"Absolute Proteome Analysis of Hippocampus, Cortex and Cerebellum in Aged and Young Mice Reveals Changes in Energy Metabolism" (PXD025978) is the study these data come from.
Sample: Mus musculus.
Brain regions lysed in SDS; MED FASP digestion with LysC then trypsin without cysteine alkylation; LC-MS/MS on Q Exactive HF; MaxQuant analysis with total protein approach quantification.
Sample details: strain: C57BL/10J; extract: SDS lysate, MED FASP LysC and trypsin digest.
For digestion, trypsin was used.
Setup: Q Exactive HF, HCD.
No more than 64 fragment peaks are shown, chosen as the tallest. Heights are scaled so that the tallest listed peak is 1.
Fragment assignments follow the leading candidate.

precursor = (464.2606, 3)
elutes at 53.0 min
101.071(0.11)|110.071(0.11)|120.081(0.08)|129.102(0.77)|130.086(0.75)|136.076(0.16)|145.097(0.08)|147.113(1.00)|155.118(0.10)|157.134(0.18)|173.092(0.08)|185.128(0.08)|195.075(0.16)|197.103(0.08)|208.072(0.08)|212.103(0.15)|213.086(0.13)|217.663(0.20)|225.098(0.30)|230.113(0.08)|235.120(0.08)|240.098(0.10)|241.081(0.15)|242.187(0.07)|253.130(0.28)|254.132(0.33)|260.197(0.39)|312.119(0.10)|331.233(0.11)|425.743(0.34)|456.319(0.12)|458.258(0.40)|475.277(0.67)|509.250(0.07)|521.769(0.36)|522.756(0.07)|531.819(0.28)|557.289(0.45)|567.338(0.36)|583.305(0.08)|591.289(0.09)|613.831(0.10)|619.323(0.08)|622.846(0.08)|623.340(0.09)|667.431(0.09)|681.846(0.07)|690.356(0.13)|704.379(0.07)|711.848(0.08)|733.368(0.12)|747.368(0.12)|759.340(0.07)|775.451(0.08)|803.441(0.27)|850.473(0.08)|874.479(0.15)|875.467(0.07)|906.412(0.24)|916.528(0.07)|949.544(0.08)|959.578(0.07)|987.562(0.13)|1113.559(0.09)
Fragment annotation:
a1 101.07
y1-H2O 129.10
y1-NH3 130.09
Y immonium 136.08
y1 147.11
internal-AL-CO 157.13
internal-AL 185.13
a2 230.11
b2-H2O 240.10
b2-NH3 241.08
y2-H2O 242.19
y2 260.20
b3-NH3 312.12
y3 331.23
y7²⁺ 425.74
p-H2O³⁺ 458.26
y8²⁺ 475.28
b9-H2O²⁺ 521.77
y9²⁺ 531.82
b10-H2O²⁺ 557.29
y10²⁺ 567.34
b11-H2O²⁺ 613.83
y5 623.34
y7 850.47
y8 949.54
b10-H2O 1113.56
Sequence: QEALVARYEALK, near certain, 99%
Mods: none; Elemental formula: C62H103N17O19; Calculated monoisotopic mass: 1389.7616 Da; Explained intensity: 61%; Cleavages seen: 8 of 11; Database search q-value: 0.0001; Protein's organism: Mus musculus